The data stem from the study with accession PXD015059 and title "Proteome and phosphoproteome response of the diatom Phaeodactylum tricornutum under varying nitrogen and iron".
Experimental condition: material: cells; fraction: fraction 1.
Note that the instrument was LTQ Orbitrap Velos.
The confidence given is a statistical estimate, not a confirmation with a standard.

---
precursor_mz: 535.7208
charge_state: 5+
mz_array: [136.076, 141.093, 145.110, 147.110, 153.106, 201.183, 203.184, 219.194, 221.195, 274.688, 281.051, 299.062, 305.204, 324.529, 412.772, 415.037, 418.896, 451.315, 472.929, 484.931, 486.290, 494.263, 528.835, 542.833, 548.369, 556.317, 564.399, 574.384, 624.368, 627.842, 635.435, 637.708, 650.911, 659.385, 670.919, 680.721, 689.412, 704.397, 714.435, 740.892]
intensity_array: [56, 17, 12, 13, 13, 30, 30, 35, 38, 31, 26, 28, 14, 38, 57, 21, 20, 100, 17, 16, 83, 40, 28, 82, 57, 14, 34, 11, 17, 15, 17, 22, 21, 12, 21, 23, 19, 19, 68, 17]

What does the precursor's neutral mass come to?
A neutral mass of 2673.568 Da follows from (m/z − 1.00728) × 5.

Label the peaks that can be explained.
y1: 451.315
y2: 564.399
y3: 635.435
y7++: 670.919
y8++: 714.435
b2++: 412.772
b3++: 486.290
b4++: 542.833
b5++: 624.368
b9+++: 637.708
b10+++: 680.721
b11+++: 704.397
imm Y: 136.076

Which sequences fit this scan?
[iTRAQ8plex]-SK[iTRAQ8plex]M[Oxidation]LYSGSK[iTRAQ8plex]EALK[iTRAQ8plex]
Reliability: 99%
Could also be: none close

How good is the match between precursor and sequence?
The calculated m/z equals 535.7235; accordingly, the error equals -5.0 ppm.

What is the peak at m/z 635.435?
That's y3 at m/z 635.435, in other words the last 3 residues (ALK), charge 1+.